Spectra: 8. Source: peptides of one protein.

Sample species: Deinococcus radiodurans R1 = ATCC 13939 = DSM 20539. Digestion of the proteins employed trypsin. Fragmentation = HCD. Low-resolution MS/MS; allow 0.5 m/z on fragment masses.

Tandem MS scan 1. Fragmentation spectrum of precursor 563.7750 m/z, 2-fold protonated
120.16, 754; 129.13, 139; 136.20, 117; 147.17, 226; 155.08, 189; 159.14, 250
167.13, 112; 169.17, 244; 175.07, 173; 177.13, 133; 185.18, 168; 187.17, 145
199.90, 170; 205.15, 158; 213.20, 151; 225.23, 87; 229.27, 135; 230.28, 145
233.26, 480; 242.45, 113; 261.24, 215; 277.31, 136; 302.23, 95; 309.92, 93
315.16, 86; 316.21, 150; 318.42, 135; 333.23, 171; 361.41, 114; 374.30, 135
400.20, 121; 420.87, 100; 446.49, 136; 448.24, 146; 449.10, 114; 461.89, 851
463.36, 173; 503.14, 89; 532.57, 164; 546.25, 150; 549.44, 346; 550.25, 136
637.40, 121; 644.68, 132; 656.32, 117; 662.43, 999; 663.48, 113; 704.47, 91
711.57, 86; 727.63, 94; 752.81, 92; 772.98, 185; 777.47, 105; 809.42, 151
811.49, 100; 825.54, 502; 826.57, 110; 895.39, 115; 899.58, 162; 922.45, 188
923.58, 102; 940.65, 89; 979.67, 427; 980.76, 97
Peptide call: FGPYLTDGEK
Confidence: 0.99
Peak identities: 147.17: y1; 333.23: y3; 448.24: y4; 549.44: y5; 662.43: y6; 825.54: y7; 922.45: y8; 461.89: y8++; 979.67: y9; 205.15: b2; 302.23: b3; 129.13: y1-H2O; 316.21: y3-NH3; 187.17: b2-H2O; 177.13: a2; 136.20: Y immonium; 550.25: y5 isotope; 663.48: y6 isotope; 826.57: y7 isotope; 923.58: y8 isotope; 980.76: y9 isotope

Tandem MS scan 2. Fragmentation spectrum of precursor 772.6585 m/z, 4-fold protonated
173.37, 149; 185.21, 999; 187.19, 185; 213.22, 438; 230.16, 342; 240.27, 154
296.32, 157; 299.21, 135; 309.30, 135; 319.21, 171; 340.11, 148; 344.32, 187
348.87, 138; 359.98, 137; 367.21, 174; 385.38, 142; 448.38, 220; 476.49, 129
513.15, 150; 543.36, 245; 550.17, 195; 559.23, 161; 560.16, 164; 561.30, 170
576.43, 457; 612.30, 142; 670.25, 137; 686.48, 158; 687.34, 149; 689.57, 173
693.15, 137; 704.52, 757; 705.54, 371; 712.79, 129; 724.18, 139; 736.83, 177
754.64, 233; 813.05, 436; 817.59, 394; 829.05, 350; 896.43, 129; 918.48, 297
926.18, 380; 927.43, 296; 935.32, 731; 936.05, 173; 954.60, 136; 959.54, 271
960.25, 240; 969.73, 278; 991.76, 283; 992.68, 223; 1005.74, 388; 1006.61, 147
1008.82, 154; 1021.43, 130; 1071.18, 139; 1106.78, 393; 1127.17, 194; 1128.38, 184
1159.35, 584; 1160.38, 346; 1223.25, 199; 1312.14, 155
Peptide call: VLTAEEKPFTSRPPAPFITSTLQQEGSR
Confidence: 0.99
Peak identities: 319.21: y3; 448.38: y4; 576.43: y5; 704.52: y6; 817.59: y7; 918.48: y8; 1005.74: y9; 1106.78: y10; 1159.35: y21++; 1223.25: y22++; 959.54: y26+++; 213.22: b2; 385.38: b4; 813.05: b15++; 935.32: b17++; 991.76: b18++; 296.32: b3-H2O; 754.64: b7-NH3; 185.21: a2; 705.54: y6 isotope; 1006.61: y9 isotope

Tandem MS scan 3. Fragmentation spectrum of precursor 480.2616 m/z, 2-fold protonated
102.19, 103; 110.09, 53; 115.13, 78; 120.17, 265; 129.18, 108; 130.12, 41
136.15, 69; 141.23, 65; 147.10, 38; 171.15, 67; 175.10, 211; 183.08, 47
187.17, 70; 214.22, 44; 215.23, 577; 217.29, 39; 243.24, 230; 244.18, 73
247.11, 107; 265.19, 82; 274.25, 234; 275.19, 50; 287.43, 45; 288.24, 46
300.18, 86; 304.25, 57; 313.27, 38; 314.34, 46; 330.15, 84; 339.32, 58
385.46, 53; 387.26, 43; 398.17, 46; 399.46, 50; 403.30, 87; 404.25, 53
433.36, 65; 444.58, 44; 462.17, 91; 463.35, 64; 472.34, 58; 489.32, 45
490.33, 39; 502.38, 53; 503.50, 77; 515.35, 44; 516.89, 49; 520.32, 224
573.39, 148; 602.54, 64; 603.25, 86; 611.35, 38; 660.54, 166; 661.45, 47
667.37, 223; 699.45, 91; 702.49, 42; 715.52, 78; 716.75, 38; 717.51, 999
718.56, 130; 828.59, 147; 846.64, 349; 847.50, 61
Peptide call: LEGSGIEVR
Confidence: 0.99
Peak identities: 175.10: y1; 274.25: y2; 403.30: y3; 573.39: y5; 660.54: y6; 717.51: y7; 846.64: y8; 243.24: b2; 300.18: b3; 387.26: b4; 699.45: y7-H2O; 215.23: a2; 661.45: y6 isotope; 718.56: y7 isotope; 847.50: y8 isotope

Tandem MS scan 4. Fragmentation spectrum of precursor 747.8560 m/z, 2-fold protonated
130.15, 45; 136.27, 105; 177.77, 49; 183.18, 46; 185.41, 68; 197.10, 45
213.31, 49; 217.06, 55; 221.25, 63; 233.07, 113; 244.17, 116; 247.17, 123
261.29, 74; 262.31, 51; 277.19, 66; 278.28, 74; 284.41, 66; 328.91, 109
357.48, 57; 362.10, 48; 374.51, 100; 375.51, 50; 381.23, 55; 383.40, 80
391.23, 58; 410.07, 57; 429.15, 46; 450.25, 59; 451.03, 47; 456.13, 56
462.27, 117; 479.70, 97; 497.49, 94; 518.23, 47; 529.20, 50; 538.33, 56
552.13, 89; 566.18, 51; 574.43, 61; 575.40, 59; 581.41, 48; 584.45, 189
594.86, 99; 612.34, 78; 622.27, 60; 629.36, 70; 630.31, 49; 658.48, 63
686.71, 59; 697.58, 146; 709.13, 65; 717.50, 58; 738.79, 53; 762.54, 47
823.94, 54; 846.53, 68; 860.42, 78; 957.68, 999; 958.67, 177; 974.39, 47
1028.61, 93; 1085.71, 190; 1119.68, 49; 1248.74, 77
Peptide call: DMYGAPYLSPQPR
Confidence: 0.99
Peak identities: 497.49: y4; 584.45: y5; 697.58: y6; 957.68: y8; 479.70: y8++; 1028.61: y9; 1085.71: y10; 1248.74: y11; 247.17: b2; 538.33: b5; 383.40: y3-NH3; 136.27: Y immonium; 958.67: y8 isotope

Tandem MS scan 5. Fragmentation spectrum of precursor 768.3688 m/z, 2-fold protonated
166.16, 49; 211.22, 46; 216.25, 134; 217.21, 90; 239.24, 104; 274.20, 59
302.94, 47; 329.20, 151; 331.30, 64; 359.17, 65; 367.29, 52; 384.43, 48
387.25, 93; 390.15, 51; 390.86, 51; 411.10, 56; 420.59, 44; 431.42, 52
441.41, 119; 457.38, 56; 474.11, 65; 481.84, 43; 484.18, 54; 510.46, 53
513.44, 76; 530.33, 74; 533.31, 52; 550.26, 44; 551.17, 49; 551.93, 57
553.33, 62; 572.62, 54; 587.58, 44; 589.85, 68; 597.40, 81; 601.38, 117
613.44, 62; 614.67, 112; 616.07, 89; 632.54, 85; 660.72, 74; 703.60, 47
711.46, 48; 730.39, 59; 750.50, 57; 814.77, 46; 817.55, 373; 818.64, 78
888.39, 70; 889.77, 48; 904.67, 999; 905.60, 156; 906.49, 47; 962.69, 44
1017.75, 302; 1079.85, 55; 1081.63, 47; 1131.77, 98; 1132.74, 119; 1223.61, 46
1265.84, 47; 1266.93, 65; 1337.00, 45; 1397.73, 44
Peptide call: TDSTNLSSEAVNAAR
Confidence: 0.99
Peak identities: 431.42: y4; 530.33: y5; 601.38: y6; 730.39: y7; 817.55: y8; 904.67: y9; 1017.75: y10; 1131.77: y11; 660.72: y13++; 632.54: b6; 513.44: y5-NH3; 387.25: b4-H2O; 818.64: y8 isotope; 905.60: y9 isotope

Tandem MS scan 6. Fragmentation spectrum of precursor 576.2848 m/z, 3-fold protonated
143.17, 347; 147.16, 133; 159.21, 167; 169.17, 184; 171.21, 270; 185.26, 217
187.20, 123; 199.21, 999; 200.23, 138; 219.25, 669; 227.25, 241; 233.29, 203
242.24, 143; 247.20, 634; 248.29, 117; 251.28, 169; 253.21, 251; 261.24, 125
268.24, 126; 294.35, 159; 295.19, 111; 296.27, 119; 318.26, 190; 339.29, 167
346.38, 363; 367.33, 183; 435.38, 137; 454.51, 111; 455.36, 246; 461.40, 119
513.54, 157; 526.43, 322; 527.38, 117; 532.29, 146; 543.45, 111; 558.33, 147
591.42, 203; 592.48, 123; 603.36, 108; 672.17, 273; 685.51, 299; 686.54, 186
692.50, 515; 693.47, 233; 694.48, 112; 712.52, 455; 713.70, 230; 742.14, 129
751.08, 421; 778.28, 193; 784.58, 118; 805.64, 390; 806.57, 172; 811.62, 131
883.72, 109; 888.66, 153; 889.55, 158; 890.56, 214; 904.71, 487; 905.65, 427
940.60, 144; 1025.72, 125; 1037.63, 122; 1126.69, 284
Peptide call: LIGTSEGEEVWAHNGK
Confidence: 0.99
Peak identities: 147.16: y1; 318.26: y3; 455.36: y4; 526.43: y5; 712.52: y6; 811.62: y7; 940.60: y8; 1126.69: y10; 672.17: y12++; 751.08: y14++; 227.25: b2; 187.20: y2-NH3; 742.14: y14-H2O++; 367.33: b4-H2O; 199.21: a2; 159.21: W immonium; 527.38: y5 isotope; 713.70: y6 isotope

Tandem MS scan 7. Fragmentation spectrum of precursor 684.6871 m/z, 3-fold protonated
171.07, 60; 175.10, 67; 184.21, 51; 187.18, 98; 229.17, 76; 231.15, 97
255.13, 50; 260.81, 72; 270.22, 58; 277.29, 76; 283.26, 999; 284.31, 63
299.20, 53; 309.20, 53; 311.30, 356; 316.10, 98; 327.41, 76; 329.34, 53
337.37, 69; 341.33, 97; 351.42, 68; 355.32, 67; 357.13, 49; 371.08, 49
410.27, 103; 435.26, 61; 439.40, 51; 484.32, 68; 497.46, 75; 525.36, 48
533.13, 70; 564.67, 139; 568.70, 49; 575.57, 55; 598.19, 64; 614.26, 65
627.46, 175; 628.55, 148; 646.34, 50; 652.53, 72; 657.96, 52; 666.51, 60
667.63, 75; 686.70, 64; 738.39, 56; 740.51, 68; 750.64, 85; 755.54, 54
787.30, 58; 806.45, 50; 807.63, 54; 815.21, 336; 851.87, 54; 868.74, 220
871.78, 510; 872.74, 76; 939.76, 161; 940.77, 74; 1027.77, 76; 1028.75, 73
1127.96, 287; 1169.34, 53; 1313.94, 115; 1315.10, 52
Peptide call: FYLGEEGEGMALKPLIER
Confidence: 0.99
Peak identities: 627.46: y5; 755.54: y6; 868.74: y7; 1127.96: y10; 564.67: y10++; 1313.94: y12; 815.21: y15++; 871.78: y16++; 311.30: b2; 283.26: a2; 939.76: y8 or b17++; 1315.10: y12 isotope

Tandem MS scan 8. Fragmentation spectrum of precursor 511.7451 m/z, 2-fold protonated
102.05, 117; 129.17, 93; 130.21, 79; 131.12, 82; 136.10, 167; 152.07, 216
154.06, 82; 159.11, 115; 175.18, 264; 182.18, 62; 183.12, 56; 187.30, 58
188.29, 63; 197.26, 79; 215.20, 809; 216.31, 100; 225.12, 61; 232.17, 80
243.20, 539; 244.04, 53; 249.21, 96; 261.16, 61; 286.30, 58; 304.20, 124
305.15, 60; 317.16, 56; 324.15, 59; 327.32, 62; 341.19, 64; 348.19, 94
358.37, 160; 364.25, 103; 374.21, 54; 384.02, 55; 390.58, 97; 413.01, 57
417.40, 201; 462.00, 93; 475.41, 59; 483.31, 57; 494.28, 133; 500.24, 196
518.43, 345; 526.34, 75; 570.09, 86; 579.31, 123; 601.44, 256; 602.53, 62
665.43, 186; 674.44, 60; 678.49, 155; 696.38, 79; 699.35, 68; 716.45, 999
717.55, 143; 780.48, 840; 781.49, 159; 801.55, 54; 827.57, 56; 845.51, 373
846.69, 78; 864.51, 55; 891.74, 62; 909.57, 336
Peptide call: LEDM(ox)TLER
Confidence: 0.99
Peak identities: 175.18: y1; 304.20: y2; 417.40: y3; 518.43: y4; 665.43: y5; 780.48: y6; 909.57: y7; 243.20: b2; 358.37: b3; 286.30: y2-H2O; 215.20: a2; 781.49: y6 isotope

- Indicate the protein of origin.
  DNA topoisomerase 1 (topA, Q9RUL0).

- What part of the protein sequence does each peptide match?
  VLTAEEKPFTSRPPAPFITSTLQQEGSR (318-345), TDSTNLSSEAVNAAR (372-386), DMYGAPYLSPQPR (391-403), FYLGEEGEGMALKPLIER (636-653), LEGSGIEVR (671-679), LEDMTLER (764-771), LIGTSEGEEVWAHNGK (781-796), FGPYLTDGEK (861-870).

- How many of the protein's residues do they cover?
  Coverage: 117 of 1021 residues, 11%.